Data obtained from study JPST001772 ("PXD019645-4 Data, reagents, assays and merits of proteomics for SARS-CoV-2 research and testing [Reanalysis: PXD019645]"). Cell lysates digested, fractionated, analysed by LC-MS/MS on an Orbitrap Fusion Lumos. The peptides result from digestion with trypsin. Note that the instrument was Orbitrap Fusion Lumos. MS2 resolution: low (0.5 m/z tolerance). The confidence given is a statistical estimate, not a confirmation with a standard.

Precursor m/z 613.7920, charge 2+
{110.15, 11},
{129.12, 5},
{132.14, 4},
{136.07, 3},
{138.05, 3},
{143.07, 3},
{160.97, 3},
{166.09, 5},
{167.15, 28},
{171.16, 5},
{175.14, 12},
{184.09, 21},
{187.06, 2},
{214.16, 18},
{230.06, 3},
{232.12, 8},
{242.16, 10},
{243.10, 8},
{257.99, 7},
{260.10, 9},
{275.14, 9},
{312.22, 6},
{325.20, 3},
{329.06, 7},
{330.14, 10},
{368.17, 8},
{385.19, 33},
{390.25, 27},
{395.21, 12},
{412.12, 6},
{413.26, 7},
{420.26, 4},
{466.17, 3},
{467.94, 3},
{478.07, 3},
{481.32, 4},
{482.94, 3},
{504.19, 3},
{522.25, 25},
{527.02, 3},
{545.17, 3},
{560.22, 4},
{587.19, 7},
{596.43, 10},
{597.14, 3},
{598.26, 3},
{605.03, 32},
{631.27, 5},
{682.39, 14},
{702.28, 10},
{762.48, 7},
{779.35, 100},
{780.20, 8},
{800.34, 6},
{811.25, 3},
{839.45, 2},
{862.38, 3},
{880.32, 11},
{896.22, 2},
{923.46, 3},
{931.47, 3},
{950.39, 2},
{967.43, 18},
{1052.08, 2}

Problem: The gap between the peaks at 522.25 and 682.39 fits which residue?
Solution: The peaks are 160.14 apart, matching cysteine (C) with carbamidomethylation with residue mass 160.03.

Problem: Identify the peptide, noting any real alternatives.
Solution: QMSTPC(cam)HPLR
Est. probability: 0.99

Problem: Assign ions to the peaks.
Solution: 779.35 is y6, 385.19 is y3, 605.03 is parent-H2O^2, 390.25 is y6^2, 522.25 is y4, 967.43 is y8, 682.39 is y5, 175.14 is y1, 110.15 is immonium H, 880.32 is y7, 242.16 is b2-H2O, 330.14 is b3-NH3, 260.10 is b2, 232.12 is a2, 368.17 is y3-NH3, 780.20 is y6+i, 329.06 is b3-H2O, 862.38 is y7-H2O, 504.19 is y4-H2O, 545.17 is b5, 950.39 is y8-NH3

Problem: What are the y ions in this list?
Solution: y1, y3, y4, y5, y6, y7 and y8.

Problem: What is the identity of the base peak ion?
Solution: The ion at m/z 779.35 is y6, corresponding to the last 6 residues (PCHPLR), charge 1+.

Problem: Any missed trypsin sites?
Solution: Missed sites: 0.